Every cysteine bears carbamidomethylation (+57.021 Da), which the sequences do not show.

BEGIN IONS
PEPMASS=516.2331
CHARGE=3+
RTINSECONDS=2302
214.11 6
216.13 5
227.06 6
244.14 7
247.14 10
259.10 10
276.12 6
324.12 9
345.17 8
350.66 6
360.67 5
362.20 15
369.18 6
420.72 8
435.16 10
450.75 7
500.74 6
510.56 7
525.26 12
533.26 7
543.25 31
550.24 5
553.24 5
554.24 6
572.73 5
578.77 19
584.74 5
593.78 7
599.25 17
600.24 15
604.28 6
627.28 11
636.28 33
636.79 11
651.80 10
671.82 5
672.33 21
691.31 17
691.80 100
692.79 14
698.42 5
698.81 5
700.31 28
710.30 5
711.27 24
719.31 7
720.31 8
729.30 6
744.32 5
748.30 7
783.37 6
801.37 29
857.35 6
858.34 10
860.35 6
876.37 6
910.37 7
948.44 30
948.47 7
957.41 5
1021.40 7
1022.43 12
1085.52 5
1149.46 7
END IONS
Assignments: 259.10 b2-NH3+, 345.17 y3-NH3+, 362.20 y3+, 510.56 precursor-NH3+++, 525.26 y4+, 543.25 y8++, 578.77 y9++, 584.74 b9-NH3++, 599.25 b5+, 627.28 y10-H2O++, 636.28 y10++, 672.33 y5+, 691.31 y11-H2O++, 691.80 b11-H2O++, 700.31 y11++, 729.30 b6-NH3+, 783.37 y6-H2O+, 801.37 y6+, 857.35 b7-H2O+, 858.34 b7-NH3+, 948.44 y7+, 1022.43 b8+, 1085.52 y8+
Putative peptide: FQDAHFEFYQSK [0.99]
Mods: none; Precursor mass error: -7.3 ppm; Intensity explained: 59%; Bonds covered: 9 of 11; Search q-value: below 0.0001; Taxon: Homo sapiens; Neutral mass: 1545.677 Da; Residues whose order the peaks leave open: Q10-K12

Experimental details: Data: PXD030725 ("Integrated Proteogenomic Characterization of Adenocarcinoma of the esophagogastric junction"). The sample derives from Homo sapiens. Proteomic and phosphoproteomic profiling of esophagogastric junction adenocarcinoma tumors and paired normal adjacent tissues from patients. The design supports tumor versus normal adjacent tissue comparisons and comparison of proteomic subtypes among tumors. The peptides result from digestion with trypsin. The instrument was autoflex.